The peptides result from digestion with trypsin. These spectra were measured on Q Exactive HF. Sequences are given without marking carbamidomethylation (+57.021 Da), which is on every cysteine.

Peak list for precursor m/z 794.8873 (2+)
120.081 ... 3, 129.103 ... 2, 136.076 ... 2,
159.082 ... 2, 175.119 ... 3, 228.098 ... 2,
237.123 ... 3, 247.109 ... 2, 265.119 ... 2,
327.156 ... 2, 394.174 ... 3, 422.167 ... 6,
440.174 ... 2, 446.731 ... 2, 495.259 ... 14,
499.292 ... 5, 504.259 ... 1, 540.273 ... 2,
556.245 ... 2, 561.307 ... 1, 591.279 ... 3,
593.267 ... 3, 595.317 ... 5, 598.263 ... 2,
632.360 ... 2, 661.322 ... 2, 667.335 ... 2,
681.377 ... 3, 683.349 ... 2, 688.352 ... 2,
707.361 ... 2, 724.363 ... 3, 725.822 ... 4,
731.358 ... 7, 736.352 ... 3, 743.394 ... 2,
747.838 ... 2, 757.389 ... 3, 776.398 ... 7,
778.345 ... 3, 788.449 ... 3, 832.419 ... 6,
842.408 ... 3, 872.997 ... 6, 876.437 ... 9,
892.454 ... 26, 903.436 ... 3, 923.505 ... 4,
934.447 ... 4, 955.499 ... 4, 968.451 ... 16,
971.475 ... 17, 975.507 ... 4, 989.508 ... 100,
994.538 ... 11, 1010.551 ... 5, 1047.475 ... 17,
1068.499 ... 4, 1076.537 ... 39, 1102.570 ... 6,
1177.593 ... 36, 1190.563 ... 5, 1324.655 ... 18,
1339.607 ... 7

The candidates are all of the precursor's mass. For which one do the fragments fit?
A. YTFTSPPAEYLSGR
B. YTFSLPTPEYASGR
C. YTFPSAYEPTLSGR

A fits best.

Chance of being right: 0.99
Fragment annotation: y9+ = 989.508, y10+ = 1076.537, y11+ = 1177.593, y8+ = 892.454, y12+ = 1324.655, y9++ = 495.259, y5+ = 595.317, y1+ = 175.119, y6+ = 724.363, immonium F = 120.081, a2+ = 237.123, b3-H2O+ = 394.174, immonium Y = 136.076, int PAEYLS = 661.322, y8++ = 446.731, b2+ = 265.119, b2-H2O+ = 247.109